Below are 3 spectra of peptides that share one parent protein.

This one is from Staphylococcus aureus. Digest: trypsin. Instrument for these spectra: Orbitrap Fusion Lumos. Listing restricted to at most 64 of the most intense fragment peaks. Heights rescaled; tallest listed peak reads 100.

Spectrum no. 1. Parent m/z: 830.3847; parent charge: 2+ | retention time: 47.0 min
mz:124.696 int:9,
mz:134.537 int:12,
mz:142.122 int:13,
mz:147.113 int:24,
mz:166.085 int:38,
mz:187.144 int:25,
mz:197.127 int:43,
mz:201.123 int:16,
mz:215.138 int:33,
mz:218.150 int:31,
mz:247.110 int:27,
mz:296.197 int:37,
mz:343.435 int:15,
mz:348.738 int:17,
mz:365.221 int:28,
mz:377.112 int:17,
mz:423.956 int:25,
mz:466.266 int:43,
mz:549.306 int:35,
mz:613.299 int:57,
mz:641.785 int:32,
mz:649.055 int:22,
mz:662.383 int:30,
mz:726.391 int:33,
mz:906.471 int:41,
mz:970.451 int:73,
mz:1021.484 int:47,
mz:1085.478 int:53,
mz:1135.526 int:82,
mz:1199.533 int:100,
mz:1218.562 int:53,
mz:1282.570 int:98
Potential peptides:
1) LTVM(ox)NDDEIM(ox)TFAK: almost certain
Assignments:
mz:124.696 int:9 "?",
mz:134.537 int:12 "?",
mz:142.122 int:13 "?",
mz:147.113 int:24 "y1",
mz:166.085 int:38 "?",
mz:187.144 int:25 "a2",
mz:197.127 int:43 "b2-H2O",
mz:201.123 int:16 "y2-NH3",
mz:215.138 int:33 "b2",
mz:218.150 int:31 "y2",
mz:247.110 int:27 "VM(ox) internal",
mz:296.197 int:37 "b3-H2O",
mz:343.435 int:15 "?",
mz:348.738 int:17 "?",
mz:365.221 int:28 "y3",
mz:377.112 int:17 "M(ox)ND internal",
mz:423.956 int:25 "?",
mz:466.266 int:43 "y4",
mz:549.306 int:35 "y5-CH4SO",
mz:613.299 int:57 "y5",
mz:641.785 int:32 "?",
mz:649.055 int:22 "?",
mz:662.383 int:30 "y6-CH4SO",
mz:726.391 int:33 "y6",
mz:906.471 int:41 "?",
mz:970.451 int:73 "y8",
mz:1021.484 int:47 "y9-CH4SO",
mz:1085.478 int:53 "y9",
mz:1135.526 int:82 "y10-CH4SO",
mz:1199.533 int:100 "y10",
mz:1218.562 int:53 "?",
mz:1282.570 int:98 "y11-CH4SO"

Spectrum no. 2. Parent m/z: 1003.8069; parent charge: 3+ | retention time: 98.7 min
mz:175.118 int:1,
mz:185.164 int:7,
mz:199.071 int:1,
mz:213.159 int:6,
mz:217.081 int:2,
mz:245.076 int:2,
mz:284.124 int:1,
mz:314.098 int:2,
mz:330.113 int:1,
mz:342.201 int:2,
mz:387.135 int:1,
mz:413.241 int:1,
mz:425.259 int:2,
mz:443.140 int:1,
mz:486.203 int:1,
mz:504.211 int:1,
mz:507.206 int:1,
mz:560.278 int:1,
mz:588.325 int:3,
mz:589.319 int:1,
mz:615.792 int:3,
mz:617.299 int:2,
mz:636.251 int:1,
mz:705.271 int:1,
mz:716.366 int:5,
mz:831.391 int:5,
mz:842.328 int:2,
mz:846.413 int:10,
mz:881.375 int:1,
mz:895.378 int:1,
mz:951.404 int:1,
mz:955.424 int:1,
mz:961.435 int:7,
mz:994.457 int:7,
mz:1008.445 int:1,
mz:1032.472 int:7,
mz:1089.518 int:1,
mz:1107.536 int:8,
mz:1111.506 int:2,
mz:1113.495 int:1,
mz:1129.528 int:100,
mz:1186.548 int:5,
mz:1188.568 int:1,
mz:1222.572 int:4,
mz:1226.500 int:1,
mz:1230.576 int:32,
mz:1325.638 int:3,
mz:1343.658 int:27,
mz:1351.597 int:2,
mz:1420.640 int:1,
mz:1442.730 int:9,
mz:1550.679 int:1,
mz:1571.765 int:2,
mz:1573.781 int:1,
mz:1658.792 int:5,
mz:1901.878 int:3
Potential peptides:
1) VLEAM(ox)GVDYIDESEVLTPADEEYHLR: almost certain
Assignments:
mz:175.118 int:1 "y1",
mz:185.164 int:7 "a2",
mz:199.071 int:1 "ES-H2O internal",
mz:213.159 int:6 "b2",
mz:217.081 int:2 "ES internal",
mz:245.076 int:2 "DE internal",
mz:284.124 int:1 "PAD internal",
mz:314.098 int:2 "?",
mz:330.113 int:1 "?",
mz:342.201 int:2 "b3",
mz:387.135 int:1 "?",
mz:413.241 int:1 "b4",
mz:425.259 int:2 "y3",
mz:443.140 int:1 "?",
mz:486.203 int:1 "?",
mz:504.211 int:1 "?",
mz:507.206 int:1 "DYID internal",
mz:560.278 int:1 "b5",
mz:588.325 int:3 "y4",
mz:589.319 int:1 "?",
mz:615.792 int:3 "y10++",
mz:617.299 int:2 "b6",
mz:636.251 int:1 "?",
mz:705.271 int:1 "PADEEY internal",
mz:716.366 int:5 "b7",
mz:831.391 int:5 "b8",
mz:842.328 int:2 "?",
mz:846.413 int:10 "y6",
mz:881.375 int:1 "?",
mz:895.378 int:1 "?",
mz:951.404 int:1 "?",
mz:955.424 int:1 "?",
mz:961.435 int:7 "y7",
mz:994.457 int:7 "b9",
mz:1008.445 int:1 "?",
mz:1032.472 int:7 "y8",
mz:1089.518 int:1 "b10-H2O",
mz:1107.536 int:8 "b10",
mz:1111.506 int:2 "y9-H2O",
mz:1113.495 int:1 "?",
mz:1129.528 int:100 "y9",
mz:1186.548 int:5 "?",
mz:1188.568 int:1 "y20-NH3++",
mz:1222.572 int:4 "b11",
mz:1226.500 int:1 "?",
mz:1230.576 int:32 "y10",
mz:1325.638 int:3 "y11-H2O",
mz:1343.658 int:27 "y11",
mz:1351.597 int:2 "b12",
mz:1420.640 int:1 "b13-H2O",
mz:1442.730 int:9 "y12",
mz:1550.679 int:1 "?",
mz:1571.765 int:2 "y13",
mz:1573.781 int:1 "?",
mz:1658.792 int:5 "y14",
mz:1901.878 int:3 "?"

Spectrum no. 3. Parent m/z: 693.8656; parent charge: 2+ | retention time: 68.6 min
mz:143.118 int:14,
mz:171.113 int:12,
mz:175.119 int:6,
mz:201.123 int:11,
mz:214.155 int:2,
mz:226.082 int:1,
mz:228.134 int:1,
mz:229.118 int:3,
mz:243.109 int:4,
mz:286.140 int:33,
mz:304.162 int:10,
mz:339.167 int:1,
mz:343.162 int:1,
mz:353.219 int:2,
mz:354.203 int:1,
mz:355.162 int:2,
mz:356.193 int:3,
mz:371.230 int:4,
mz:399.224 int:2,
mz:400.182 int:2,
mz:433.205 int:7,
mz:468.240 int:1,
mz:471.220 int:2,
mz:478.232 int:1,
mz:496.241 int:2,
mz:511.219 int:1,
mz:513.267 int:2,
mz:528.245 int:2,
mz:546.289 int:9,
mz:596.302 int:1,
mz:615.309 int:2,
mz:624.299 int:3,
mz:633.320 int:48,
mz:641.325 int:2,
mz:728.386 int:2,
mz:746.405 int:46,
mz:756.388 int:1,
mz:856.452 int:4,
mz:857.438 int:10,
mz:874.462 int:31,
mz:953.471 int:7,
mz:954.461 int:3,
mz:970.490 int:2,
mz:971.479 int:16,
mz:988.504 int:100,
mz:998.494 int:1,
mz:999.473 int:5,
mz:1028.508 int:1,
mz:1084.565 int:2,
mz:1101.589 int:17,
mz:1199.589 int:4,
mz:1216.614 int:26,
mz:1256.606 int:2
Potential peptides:
1) GLDINQLSLEER: almost certain
Assignments:
mz:143.118 int:14 "a2",
mz:171.113 int:12 "b2",
mz:175.119 int:6 "y1",
mz:201.123 int:11 "LS internal",
mz:214.155 int:2 "?",
mz:226.082 int:1 "?",
mz:228.134 int:1 "IN internal",
mz:229.118 int:3 "LD internal",
mz:243.109 int:4 "NQ internal",
mz:286.140 int:33 "b3",
mz:304.162 int:10 "y2",
mz:339.167 int:1 "?",
mz:343.162 int:1 "DIN internal",
mz:353.219 int:2 "?",
mz:354.203 int:1 "?",
mz:355.162 int:2 "?",
mz:356.193 int:3 "INQ internal",
mz:371.230 int:4 "a4",
mz:399.224 int:2 "b4",
mz:400.182 int:2 "?",
mz:433.205 int:7 "y3",
mz:468.240 int:1 "?",
mz:471.220 int:2 "DINQ internal",
mz:478.232 int:1 "?",
mz:496.241 int:2 "b5-NH3",
mz:511.219 int:1 "?",
mz:513.267 int:2 "b5",
mz:528.245 int:2 "?",
mz:546.289 int:9 "y4",
mz:596.302 int:1 "?",
mz:615.309 int:2 "y5-H2O",
mz:624.299 int:3 "b6-NH3",
mz:633.320 int:48 "y5",
mz:641.325 int:2 "b6",
mz:728.386 int:2 "y6-H2O",
mz:746.405 int:46 "y6",
mz:756.388 int:1 "?",
mz:856.452 int:4 "y7-H2O",
mz:857.438 int:10 "y7-NH3",
mz:874.462 int:31 "y7",
mz:953.471 int:7 "?",
mz:954.461 int:3 "?",
mz:970.490 int:2 "y8-H2O",
mz:971.479 int:16 "y8-NH3",
mz:988.504 int:100 "y8",
mz:998.494 int:1 "?",
mz:999.473 int:5 "?",
mz:1028.508 int:1 "?",
mz:1084.565 int:2 "y9-NH3",
mz:1101.589 int:17 "y9",
mz:1199.589 int:4 "y10-NH3",
mz:1216.614 int:26 "y10",
mz:1256.606 int:2 "?"

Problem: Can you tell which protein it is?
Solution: Pyridoxal 5'-phosphate synthase subunit PdxS (pdxS, P60797).

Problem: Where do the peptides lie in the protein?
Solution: VLEAMGVDYIDESEVLTPADEEYHLR (93-118), LTVMNDDEIMTFAK (175-188), GLDINQLSLEER (278-289).

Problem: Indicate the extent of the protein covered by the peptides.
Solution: Coverage by residue: 52 of 295 (18%).